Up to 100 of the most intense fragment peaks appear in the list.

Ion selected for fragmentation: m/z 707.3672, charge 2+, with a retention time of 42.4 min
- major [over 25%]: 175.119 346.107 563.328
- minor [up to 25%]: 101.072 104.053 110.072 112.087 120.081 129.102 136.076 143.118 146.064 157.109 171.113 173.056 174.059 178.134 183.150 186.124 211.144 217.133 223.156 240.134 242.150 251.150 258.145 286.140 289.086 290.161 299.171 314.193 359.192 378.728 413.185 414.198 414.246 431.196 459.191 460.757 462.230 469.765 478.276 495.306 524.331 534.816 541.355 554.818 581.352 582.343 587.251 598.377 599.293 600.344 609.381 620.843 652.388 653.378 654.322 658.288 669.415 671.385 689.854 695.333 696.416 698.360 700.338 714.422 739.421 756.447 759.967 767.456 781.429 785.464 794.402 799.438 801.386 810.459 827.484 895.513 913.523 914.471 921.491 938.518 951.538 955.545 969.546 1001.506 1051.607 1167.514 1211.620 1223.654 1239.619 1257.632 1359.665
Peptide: [Acetyl]-MDGLQASAGPLRR
Probability: 0.99
Formula: C58H100N20O19S
Protein match: Ribosomal oxygenase 1 (RIOX1, Q9H6W3)
Location: 1-13
Organism: Homo sapiens
Order not fixed by the main ion series: P10-R12
Fragment annotation: 175.119 -> y1 +R, 541.355 -> y4 +PLR, 598.377 -> y5 +G, 669.415 -> y6 +A, 756.447 -> y7 +S, 378.728 -> y7²⁺, 827.484 -> y8 +A, 414.246 -> y8²⁺, 955.545 -> y9 +Q, 478.276 -> y9²⁺, 534.816 -> y10²⁺ +L, 563.328 -> y11²⁺ +G, 620.843 -> y12²⁺ +D, 174.059 -> b1 +[Acetyl]-M, 289.086 -> b2 +D, 346.107 -> b3 +G, 459.191 -> b4 +L, 587.251 -> b5 +Q, 658.288 -> b6 +A, 1239.619 -> b12, 157.109 -> y1-H2O, 314.193 -> y2-NH3, 524.331 -> y4-NH3, 581.352 -> y5-NH3, 652.388 -> y6-NH3, 739.421 -> y7-NH3, 810.459 -> y8-NH3, 938.518 -> y9-NH3, 469.765 -> y9-NH3²⁺, 1051.607 -> y10-NH3, 554.818 -> y11-NH3²⁺, 1223.654 -> y12-NH3, 146.064 -> a1, 431.196 -> a4, 1211.620 -> a12, 698.360 -> prec-H2O²⁺, 143.118 -> internal GL-CO, 171.113 -> internal GL, 173.056 -> internal DG, 183.150 -> internal PL-CO, 211.144 -> internal PL, 242.150 -> internal LQ, 286.140 -> internal DGL, 299.171 -> internal GLQ, 414.198 -> internal DGLQ, 101.072 -> imm(Q), 104.053 -> imm(M), 112.087 -> imm(R-NH3)
Likely interfering peptide: HIGKPLLGGPFSLTTHTGER (3+), giving 251.150 -> b2, 462.230 -> y4, 599.293 -> y5, 700.338 -> y6, 801.386 -> y7, 914.471 -> y8, 1001.506 -> y9, 1359.665 -> y13

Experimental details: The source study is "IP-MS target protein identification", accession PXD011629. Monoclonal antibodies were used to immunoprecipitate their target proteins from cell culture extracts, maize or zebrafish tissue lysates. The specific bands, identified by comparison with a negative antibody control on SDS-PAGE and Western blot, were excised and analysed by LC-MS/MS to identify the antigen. Sample details: material: SDS-PAGE gel band of immunoprecipitate; treatment: immunoprecipitation with monoclonal antibody; extract: antibody pull-down, in-gel digest. The proteins were cleaved with trypsin. How were the ions fragmented? By HCD.